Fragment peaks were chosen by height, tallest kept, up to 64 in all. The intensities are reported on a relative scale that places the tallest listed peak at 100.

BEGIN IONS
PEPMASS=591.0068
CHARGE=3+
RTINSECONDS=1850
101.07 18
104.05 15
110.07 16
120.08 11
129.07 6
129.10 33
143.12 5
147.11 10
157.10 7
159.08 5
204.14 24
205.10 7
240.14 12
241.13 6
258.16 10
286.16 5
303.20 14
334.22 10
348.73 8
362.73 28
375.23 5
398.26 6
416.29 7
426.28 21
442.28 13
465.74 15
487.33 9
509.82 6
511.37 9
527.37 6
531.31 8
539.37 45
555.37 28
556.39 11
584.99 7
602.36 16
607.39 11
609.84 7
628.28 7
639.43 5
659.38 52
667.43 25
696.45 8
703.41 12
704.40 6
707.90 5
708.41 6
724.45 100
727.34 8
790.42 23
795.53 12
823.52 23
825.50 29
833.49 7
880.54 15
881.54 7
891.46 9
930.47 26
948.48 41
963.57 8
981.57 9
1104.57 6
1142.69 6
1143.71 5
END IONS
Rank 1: RVLGLQGVGTMGDALVGK [99%]
Mods: none; Molecular formula: C76H135N23O23S; Monoisotopic mass: 1769.9822 Da; Share of listed intensity explained: 68%; Cleavages seen: 14 of 17; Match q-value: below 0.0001; Protein match: Pyridine nucleotide-disulfide oxidoreductase (C3Y92_14575, A0A4P6HMG7); Position in protein: 396-413; Neutral mass: 1769.999 Da; Stretches of unproven order: R1-G4
Explained peaks: imm. Q 101.07, imm. M 104.05, y(1)-H2O+ 129.10, y(1)+ 147.11, internal GV 157.10, internal GT 159.08, y(2)+ 204.14, y(3)+ 303.20, b(6)++ 334.22, b(7)++ 362.73, y(4)+ 416.29, b(4)+ 426.28, y(10)-H2O++ 465.74, y(5)+ 487.33, a(5)+ 511.37, b(5)+ 539.37, prec-H2O+++ 584.99, y(6)+ 602.36, a(6)+ 639.43, y(7)+ 659.38, b(6)+ 667.43, a(7)+ 696.45, b(7)+ 724.45, y(8)+ 790.42, b(8)+ 823.52, b(9)+ 880.54, y(9)+ 891.46, y(10)-H2O+ 930.47, y(10)+ 948.48, b(10)-H2O+ 963.57, b(10)+ 981.57, y(12)+ 1104.57
Probably mixed in: ARTILPFGPQHPVLPEPLHLK, 4+, precursor 590.85. Ions: b(4)+ 442.28, b(5)+ 555.37, y(5)+ 607.39, y(7)+ 833.49, y(10)+ 1142.69

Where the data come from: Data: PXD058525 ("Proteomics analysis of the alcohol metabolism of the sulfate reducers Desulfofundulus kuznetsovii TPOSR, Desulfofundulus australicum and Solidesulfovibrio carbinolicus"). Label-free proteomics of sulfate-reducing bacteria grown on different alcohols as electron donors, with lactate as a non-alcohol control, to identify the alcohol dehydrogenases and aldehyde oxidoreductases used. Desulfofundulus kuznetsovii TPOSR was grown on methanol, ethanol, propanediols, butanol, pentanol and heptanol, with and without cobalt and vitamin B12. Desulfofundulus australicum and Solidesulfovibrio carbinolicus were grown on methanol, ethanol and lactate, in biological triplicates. Experimental condition: material: cells; genotype: wild type; treatment: electron donor: methanol; dose: 20 mM; medium: sulfate basal medium with cobalt and vitamin B12; time: mid-exponential phase. The protease here was trypsin. Acquisition details: instrument Orbitrap Exploris 480, fragmentation HCD.